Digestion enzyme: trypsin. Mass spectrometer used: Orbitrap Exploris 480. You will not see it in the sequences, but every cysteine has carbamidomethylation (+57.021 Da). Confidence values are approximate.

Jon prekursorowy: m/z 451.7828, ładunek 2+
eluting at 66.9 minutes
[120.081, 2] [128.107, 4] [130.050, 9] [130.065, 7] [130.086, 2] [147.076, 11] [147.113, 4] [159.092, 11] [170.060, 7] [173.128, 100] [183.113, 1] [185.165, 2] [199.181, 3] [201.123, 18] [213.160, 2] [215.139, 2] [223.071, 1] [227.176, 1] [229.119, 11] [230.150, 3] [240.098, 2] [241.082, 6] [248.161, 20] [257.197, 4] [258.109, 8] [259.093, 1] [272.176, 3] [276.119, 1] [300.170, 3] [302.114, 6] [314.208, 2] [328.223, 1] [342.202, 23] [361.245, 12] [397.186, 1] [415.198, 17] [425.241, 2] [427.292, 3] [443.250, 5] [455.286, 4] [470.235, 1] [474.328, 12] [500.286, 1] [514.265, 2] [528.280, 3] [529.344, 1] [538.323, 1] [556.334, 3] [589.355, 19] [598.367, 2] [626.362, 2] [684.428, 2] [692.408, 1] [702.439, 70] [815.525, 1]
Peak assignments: {"y1+ +K": 147.11, "y2+ +T": 248.16, "y3+ +I": 361.25, "y4+ +I": 474.33, "y5+ +D": 589.36, "y6+ +L": 702.44, "y7+ +I": 815.53, "b2+ +SI": 201.12, "b3+ +L": 314.21, "y1-NH3+": 130.09, "y2-H2O+": 230.15, "y6-H2O+": 684.43, "b2-H2O+": 183.11, "a2+": 173.13, "internal IL-CO": 199.18, "internal IT": 215.14, "internal IL": 227.18, "internal LD": 229.12, "internal IIT": 328.22, "internal ILD": 342.20, "internal DIIT": 443.25, "internal ILDI": 455.29}
Shortlist:
#1 SILDIITK (confidence 0.99)
PTMs: none
Calculated mass: 901.5484 Da
Matched intensity: 71%
Bond coverage: 7 of 7
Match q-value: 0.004
Measured neutral mass: 901.551 Da